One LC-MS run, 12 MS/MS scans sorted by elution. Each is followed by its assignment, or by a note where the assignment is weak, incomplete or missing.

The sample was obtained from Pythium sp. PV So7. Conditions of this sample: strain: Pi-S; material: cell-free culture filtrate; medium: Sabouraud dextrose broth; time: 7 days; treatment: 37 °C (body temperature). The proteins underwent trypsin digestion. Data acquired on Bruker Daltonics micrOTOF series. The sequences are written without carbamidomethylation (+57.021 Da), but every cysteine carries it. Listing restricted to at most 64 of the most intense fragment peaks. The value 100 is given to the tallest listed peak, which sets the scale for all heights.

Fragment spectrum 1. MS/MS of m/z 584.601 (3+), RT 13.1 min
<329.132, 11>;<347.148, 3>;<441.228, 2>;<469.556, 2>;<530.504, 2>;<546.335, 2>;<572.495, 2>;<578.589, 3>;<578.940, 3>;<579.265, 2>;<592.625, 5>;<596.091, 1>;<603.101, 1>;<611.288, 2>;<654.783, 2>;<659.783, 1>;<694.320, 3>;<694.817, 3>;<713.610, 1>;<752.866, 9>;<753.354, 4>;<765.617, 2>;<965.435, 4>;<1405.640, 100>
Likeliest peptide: CSVPSAGQCGSDKDGVK
Estimated confidence: probable
Modifications: only the fixed ones; Observed mass: 1750.781 Da
Annotation: 546.335: y(5), 965.435: y(9), 611.288: y(12)++, 654.783: y(13)++, 1405.640: y(14), 752.866: y(15)++, 694.320: y(14)-H2O++, 694.817: y(14)-NH3++, 329.132: b(3)-H2O, 578.589: prec-H2O+++

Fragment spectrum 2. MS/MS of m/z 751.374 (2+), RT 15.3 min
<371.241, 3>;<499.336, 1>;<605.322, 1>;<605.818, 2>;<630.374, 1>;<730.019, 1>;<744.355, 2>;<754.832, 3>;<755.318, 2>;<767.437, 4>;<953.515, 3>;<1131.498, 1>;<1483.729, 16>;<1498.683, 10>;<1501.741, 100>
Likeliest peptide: EYAGQWHMKPVR
Estimated confidence: probable
Modifications: none; Observed mass: 1500.733 Da
Annotation: 371.241: y(3), 499.336: y(4), 630.374: y(5), 767.437: y(6), 953.515: y(7), 605.322: y(10)++, 1131.498: b(9), 1501.741: prec, 605.818: y(10)++ 13C

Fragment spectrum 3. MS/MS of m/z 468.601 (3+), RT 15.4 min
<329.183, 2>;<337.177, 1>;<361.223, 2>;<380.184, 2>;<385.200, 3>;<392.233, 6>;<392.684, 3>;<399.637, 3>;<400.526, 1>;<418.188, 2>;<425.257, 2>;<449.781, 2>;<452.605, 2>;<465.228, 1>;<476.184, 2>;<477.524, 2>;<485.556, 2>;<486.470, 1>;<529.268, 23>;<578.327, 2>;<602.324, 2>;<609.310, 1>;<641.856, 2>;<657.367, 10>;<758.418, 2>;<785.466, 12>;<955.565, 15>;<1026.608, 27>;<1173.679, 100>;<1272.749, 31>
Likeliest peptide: MVFAGLKKPQER
Estimated confidence: confident
Modifications: none; Observed mass: 1402.781 Da
Annotation: 529.268: y(4), 657.367: y(5), 329.183: y(5)++, 785.466: y(6), 449.781: y(7)++, 955.565: y(8), 1026.608: y(9), 1173.679: y(10), 1272.749: y(11), 578.327: y(10)-H2O++

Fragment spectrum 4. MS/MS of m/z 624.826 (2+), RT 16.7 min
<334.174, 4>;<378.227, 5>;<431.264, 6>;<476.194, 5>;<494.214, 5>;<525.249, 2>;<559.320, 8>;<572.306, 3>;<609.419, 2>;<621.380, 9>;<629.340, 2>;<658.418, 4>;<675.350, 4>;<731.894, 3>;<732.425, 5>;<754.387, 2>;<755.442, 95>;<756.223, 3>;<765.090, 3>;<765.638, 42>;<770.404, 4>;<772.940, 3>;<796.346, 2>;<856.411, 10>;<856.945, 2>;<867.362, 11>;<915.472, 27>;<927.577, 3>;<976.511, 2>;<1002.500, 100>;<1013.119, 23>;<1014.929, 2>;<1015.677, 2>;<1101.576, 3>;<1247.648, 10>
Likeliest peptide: FVSCPVQGNIK
Estimated confidence: confident
Modifications: only the fixed ones; Observed mass: 1247.637 Da
Annotation: 431.264: y(4), 559.320: y(5), 755.442: y(7), 378.227: y(7)++, 915.472: y(8), 1002.500: y(9), 1101.576: y(10), 334.174: b(3), 494.214: b(4), 476.194: b(4)-H2O

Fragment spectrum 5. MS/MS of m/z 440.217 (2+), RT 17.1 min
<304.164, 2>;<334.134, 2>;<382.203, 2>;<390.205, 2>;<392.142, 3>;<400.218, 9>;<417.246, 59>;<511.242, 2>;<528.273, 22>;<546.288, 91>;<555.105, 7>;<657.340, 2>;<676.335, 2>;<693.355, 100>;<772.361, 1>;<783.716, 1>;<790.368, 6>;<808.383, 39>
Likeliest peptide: ADFELER
Estimated confidence: likely
Close rivals: ADFEIER - unlikely
Observed mass: 878.419 Da
Annotation, assuming the first: 304.164: y(2), 417.246: y(3), 546.288: y(4), 693.355: y(5), 808.383: y(6), 400.218: y(3)-NH3, 528.273: y(4)-H2O, 676.335: y(5)-NH3, 790.368: y(6)-H2O, 390.205: int(FEL), 392.142: int(DFE)

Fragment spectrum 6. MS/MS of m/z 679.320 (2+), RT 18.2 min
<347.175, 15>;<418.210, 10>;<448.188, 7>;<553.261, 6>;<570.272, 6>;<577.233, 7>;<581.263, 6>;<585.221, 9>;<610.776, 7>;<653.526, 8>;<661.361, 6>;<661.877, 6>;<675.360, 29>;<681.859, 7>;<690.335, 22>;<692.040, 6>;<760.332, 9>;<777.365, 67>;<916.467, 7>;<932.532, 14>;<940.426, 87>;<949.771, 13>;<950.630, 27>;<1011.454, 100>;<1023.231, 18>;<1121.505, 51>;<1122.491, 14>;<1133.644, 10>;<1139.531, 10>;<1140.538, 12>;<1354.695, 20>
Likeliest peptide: FAQAYSLEDADK
Estimated confidence: probable
Modifications: none; Observed mass: 1356.625 Da
Annotation: 690.335: y(6), 777.365: y(7), 940.426: y(8), 1011.454: y(9), 1139.531: y(10), 570.272: y(10)++, 347.175: b(3), 418.210: b(4), 581.263: b(5), 760.332: y(7)-NH3, 1121.505: y(10)-H2O, 1122.491: y(10)-NH3, 1140.538: y(10) 13C

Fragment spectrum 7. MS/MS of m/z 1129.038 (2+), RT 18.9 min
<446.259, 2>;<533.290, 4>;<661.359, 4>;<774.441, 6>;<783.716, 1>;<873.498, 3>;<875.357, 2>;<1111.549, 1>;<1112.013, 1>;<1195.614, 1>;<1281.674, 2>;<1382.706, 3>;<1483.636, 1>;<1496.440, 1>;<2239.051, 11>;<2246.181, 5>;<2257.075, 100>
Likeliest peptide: SDQSTNNQTSASYVIQSGEIK
Estimated confidence: probable
Modifications: none; Observed mass: 2256.061 Da
Annotation: 446.259: y(4), 533.290: y(5), 661.359: y(6), 774.441: y(7), 873.498: y(8), 1281.674: y(12), 1382.706: y(13), 875.357: b(8), 1483.636: b(14), 2257.075: prec

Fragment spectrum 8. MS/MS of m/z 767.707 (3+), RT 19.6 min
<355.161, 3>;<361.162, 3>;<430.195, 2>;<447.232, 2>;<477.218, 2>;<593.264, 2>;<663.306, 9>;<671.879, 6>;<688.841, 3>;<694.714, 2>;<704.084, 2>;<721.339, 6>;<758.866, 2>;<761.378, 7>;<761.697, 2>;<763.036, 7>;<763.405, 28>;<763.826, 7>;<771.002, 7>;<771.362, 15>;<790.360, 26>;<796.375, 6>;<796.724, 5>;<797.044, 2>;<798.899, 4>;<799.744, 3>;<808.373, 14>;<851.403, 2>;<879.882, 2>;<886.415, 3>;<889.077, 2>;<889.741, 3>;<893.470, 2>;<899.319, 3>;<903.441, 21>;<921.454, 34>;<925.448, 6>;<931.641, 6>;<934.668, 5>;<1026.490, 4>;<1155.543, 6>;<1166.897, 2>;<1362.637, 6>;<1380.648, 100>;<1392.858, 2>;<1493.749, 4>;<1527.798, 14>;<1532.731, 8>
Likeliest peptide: NHNNLQSIPQETYVWENSK
Estimated confidence: probable
Modifications: none; Observed mass: 2300.099 Da
Annotation: 663.306: y(5), 925.448: y(7), 1026.490: y(8), 1155.543: y(9), 1380.648: y(11), 1493.749: y(12), 721.339: b(6), 808.373: b(7), 921.454: b(8), 688.841: b(12)++, 1362.637: y(11)-H2O, 790.360: b(7)-H2O, 903.441: b(8)-H2O, 761.697: prec-H2O+++, 355.161: int(PQE)

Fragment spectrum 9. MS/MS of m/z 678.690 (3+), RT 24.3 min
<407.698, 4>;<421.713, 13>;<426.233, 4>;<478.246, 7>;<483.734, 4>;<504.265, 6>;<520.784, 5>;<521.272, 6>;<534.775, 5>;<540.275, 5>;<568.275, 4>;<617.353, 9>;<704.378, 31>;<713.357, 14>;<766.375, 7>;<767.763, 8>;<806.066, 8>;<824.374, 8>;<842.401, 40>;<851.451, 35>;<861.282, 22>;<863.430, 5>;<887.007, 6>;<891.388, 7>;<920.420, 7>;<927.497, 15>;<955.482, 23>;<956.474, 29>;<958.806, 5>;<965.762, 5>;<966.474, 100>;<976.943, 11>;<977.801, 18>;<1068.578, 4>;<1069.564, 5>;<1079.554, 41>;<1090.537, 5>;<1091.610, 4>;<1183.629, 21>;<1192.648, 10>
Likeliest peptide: GKLDGNQELIDFSLDLEK
Estimated confidence: probable
Modifications: none; Observed mass: 2033.048 Da
Annotation: 504.265: y(4), 617.353: y(5), 704.378: y(6), 851.451: y(7), 426.233: y(7)++, 966.474: y(8), 483.734: y(8)++, 1079.554: y(9), 540.275: y(9)++, 1192.648: y(10), 713.357: b(7), 842.401: b(8), 955.482: b(9), 478.246: b(9)++, 1068.578: b(10), 568.275: b(6)-NH3, 824.374: b(8)-H2O

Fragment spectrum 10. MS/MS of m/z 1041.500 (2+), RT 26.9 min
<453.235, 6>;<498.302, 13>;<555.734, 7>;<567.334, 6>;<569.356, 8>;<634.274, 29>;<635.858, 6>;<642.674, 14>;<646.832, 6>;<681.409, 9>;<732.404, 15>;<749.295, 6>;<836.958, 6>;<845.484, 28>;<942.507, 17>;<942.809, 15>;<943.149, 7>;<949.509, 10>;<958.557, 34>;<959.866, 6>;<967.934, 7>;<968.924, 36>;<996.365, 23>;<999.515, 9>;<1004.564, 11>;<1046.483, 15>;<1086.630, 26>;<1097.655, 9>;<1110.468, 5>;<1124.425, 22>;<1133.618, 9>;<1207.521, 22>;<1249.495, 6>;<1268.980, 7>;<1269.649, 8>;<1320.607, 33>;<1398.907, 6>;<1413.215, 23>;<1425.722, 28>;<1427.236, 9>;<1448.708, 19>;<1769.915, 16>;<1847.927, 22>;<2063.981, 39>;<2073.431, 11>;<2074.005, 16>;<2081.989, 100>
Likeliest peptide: RDLIAYLIQSCDPSNTSE
Estimated confidence: probable
Modifications: only the fixed ones; Observed mass: 2080.985 Da
Annotation: 634.274: y(6), 749.295: y(7), 996.365: y(9), 1124.425: y(10), 498.302: b(4), 732.404: b(6), 845.484: b(7), 958.557: b(8), 1086.630: b(9), 1448.708: b(12), 1847.927: b(16), 2081.989: prec

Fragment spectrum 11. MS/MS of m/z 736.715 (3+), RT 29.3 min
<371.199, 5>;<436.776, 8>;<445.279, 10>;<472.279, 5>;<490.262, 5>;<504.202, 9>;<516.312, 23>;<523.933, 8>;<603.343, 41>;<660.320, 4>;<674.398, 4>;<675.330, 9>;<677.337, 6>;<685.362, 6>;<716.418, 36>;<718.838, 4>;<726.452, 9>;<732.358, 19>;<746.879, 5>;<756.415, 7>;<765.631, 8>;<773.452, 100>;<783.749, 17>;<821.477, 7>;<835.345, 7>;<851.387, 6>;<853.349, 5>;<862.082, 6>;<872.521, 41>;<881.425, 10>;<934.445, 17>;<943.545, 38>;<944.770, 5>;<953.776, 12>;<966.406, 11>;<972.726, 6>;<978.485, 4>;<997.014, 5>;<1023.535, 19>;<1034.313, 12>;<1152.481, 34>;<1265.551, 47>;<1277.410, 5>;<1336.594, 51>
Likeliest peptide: SGETEDSFIADLAVGLSAGQIK
Estimated confidence: probable
Modifications: none; Observed mass: 2207.123 Da
Annotation: 445.279: y(4), 516.312: y(5), 603.343: y(6), 716.418: y(7), 773.452: y(8), 872.521: y(9), 943.545: y(10), 472.279: y(10)++, 504.202: b(5), 966.406: b(9), 1152.481: b(11), 1265.551: b(12), 1336.594: b(13), 756.415: y(8)-NH3, 1023.535: y(20)-H2O++

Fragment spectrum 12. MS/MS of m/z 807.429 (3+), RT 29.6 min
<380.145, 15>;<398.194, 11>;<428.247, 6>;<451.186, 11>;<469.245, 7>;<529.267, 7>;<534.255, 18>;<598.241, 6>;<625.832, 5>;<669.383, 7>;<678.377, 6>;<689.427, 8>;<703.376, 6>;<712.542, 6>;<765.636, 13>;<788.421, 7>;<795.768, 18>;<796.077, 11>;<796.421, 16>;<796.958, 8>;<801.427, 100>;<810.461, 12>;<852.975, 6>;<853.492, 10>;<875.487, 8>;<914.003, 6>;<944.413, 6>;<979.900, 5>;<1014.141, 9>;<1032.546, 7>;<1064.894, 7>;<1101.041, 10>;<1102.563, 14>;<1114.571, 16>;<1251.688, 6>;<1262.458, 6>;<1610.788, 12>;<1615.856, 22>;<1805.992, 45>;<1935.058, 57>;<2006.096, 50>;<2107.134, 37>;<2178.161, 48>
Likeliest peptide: QNATAETLDLLFDLADTAELKK
Estimated confidence: probable
Modifications: none; Observed mass: 2419.265 Da
Annotation: 689.427: y(6), 875.487: y(8), 625.832: y(11)++, 796.421: y(14)++, 852.975: y(15)++, 1805.992: y(16), 1935.058: y(17), 2006.096: y(18), 2107.134: y(19), 2178.161: y(20), 598.241: b(6)-NH3, 801.427: prec-H2O+++